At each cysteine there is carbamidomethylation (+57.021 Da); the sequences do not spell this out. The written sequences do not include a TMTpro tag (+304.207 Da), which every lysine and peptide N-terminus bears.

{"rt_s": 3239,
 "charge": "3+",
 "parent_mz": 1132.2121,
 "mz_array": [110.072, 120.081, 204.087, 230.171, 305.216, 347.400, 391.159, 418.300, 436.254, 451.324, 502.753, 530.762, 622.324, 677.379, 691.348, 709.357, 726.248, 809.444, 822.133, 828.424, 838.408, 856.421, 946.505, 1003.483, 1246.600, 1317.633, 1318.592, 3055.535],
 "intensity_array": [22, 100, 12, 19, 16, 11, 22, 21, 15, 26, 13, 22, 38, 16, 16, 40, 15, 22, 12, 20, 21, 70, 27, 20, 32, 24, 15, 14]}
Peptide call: MADSFFGADAILESPDDFSQHDQDK
Match confidence: 0.90
Explained intensity: 72%
Backbone bonds with an ion: 10 of 24
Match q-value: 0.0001
From protein: 480-kDa ankyrinG (Ank3, W6PPR4)
Location: 2088-2112
Observed mass: 3393.614 Da
Order not shown by the fragments: A2-D3, G7-D9, I11-Q20, D22-D24
Ions assigned:
110.072 → H immonium
120.081 → F immonium
305.216 → intact tag
436.254 → b1
451.324 → y1
622.324 → b3
677.379 → y3-NH3
691.348 → b4-H2O
709.357 → b4
809.444 → y4
838.408 → b5-H2O
856.421 → b5
946.505 → y5
1003.483 → b6
1246.600 → b9
1317.633 → b10

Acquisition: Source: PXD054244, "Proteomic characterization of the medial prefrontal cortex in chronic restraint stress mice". Origin (species): Mus musculus. Sample conditions: material: medial prefrontal cortex. The peptides come from proteins digested with trypsin. Spectrometer: Orbitrap Fusion Lumos.